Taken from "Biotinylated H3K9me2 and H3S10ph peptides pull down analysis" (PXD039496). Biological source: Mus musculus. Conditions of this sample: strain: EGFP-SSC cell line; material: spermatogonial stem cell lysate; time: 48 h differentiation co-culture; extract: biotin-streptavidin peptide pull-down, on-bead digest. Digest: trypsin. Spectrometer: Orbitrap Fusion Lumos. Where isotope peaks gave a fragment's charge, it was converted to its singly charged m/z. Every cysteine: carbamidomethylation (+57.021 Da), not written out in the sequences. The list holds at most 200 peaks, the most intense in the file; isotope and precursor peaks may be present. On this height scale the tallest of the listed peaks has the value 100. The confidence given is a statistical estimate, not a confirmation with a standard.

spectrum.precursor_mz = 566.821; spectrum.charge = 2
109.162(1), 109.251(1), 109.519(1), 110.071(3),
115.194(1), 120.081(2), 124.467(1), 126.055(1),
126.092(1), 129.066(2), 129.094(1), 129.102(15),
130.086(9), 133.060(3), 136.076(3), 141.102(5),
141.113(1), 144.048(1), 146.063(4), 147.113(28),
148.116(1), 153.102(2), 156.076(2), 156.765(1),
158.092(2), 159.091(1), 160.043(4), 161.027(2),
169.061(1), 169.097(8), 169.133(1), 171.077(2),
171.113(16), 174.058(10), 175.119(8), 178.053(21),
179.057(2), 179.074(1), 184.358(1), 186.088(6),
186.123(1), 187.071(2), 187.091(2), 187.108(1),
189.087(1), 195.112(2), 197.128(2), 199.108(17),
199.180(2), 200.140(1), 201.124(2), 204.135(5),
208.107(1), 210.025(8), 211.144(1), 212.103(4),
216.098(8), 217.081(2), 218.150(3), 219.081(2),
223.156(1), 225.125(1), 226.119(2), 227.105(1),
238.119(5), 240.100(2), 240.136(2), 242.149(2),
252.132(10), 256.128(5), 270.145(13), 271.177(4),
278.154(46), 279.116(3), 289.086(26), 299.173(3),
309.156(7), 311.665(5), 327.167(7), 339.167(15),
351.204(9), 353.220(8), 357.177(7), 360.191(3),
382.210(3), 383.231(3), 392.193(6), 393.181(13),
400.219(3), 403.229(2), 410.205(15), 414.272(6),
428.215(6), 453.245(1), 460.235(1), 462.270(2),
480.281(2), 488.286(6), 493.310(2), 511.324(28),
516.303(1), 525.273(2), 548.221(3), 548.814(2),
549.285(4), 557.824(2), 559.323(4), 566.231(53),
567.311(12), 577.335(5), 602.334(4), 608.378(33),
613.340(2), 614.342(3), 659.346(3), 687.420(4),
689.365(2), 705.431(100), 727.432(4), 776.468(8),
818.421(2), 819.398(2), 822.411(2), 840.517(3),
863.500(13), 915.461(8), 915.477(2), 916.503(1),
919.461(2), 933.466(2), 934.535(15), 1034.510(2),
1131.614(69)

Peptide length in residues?
Residues: 12.

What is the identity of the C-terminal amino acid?
K = lysine.

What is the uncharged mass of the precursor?
With 1.00728 as the proton mass, (m/z − 1.00728) × 2 = 1131.627 Da.

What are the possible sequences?
1) TPASAPPPPVAK: 99%

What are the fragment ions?
129.10 (y1-H2O), 130.09 (y1-NH3), 141.10 (internal PA-CO), 147.11 (y1), 148.12 (y1 iso1), 169.10 (internal PA), 169.13 (internal PV-CO), 171.11 (a2), 195.11 (internal PP), 197.13 (internal PV), 199.11 (b2), 200.14 (y2-H2O), 201.12 (y2-NH3), 218.15 (y2), 238.12 (internal PAS-H2O), 242.15 (a3), 252.13 (b3-H2O), 256.13 (internal PAS), 270.15 (b3), 327.17 (internal PASA), 339.17 (b4-H2O), 353.22 (y7^2+), 357.18 (b4), 400.22 (a5), 410.21 (b5-H2O), 414.27 (y4), 428.22 (b5), 462.27 (internal PPPVA), 488.29 (internal PPPPV), 511.32 (y5), 516.30 (y11^2+), 525.27 (b6), 557.82 (p-H2O^2+), 559.32 (internal PPPPVA), 608.38 (y6), 705.43 (y7), 776.47 (y8), 863.50 (y9), 934.54 (y10)

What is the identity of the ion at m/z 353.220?
At m/z 353.220: y7^2+, corresponding to the last 7 residues (PPPPVAK), charge 2+.

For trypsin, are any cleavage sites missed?
No.